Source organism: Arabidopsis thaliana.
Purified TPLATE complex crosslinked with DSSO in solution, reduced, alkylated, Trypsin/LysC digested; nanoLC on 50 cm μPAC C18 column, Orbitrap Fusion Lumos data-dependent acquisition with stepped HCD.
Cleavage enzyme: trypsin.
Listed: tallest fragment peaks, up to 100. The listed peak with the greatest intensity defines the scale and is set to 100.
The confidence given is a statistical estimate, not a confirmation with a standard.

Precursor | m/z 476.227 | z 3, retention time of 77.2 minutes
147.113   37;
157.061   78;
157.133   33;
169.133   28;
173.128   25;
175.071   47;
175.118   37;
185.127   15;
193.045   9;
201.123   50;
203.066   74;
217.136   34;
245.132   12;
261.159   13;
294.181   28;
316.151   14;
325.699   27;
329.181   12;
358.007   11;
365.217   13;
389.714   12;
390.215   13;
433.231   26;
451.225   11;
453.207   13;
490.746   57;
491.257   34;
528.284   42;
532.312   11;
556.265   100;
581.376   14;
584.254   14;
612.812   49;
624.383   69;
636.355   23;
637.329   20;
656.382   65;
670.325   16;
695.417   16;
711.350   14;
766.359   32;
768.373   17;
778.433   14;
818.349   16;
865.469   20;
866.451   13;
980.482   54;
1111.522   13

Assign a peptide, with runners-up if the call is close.
- SDLMDSHIYAFK	99%

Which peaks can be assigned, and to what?
  556.265 y9++
  203.066 b2+
  490.746 y8++
  980.482 y8+
  612.812 y10++
  175.071 a2+
  528.284 y4+
  147.113 y1+
  217.136 int. LM-CO
  294.181 y2+
  433.231 y7++
  865.469 y7+
  670.325 y11++
  316.151 b3+
  778.433 y6+
  1111.522 y9+
  453.207 int. DSHI
  365.217 y3+
  389.714 y6++
  245.132 int. LM

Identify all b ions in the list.
b2 and b3.